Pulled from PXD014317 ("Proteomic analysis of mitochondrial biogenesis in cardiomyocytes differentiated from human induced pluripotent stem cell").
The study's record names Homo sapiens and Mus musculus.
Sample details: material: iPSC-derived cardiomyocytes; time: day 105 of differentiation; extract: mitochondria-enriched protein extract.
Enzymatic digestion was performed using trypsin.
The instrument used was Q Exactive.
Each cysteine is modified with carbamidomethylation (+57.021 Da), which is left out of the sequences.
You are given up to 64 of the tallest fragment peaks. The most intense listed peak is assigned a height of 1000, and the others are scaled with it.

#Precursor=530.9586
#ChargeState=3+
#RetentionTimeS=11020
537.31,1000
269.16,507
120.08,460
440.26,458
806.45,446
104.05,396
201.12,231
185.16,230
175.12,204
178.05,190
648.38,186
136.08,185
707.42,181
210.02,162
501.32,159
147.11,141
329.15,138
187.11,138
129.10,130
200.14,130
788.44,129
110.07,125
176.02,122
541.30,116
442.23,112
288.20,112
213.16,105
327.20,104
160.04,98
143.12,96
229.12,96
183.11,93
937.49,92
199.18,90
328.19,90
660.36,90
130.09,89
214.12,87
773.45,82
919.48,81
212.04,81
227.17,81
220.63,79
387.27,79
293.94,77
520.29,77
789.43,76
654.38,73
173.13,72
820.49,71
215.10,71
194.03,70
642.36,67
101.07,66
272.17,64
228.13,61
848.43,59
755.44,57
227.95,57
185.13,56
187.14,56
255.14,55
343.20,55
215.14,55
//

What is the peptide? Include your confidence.
VLDVNLMGTFNVIR (firm)

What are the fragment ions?
104.05 [imm(M)], 120.08 [imm(F)], 175.12 [y1], 185.16 [a2], 213.16 [b2], 288.20 [y2], 327.20 [internal-VNL], 328.19 [b3], 329.15 [internal-DVN], 387.27 [y3], 442.23 [internal-LDVN], 501.32 [y4], 541.30 [b5], 648.38 [y5], 654.38 [b6], 788.44 [y7-H2O], 789.43 [y7-NH3], 806.45 [y7], 919.48 [y8-H2O], 937.49 [y8]

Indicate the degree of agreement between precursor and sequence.
Error -3.8 ppm vs. calculated m/z 530.9606.

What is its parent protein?
3-hydroxyacyl-CoA dehydrogenase type-2 (HSD17B10, Q99714, Homo sapiens), residues 117 to 130.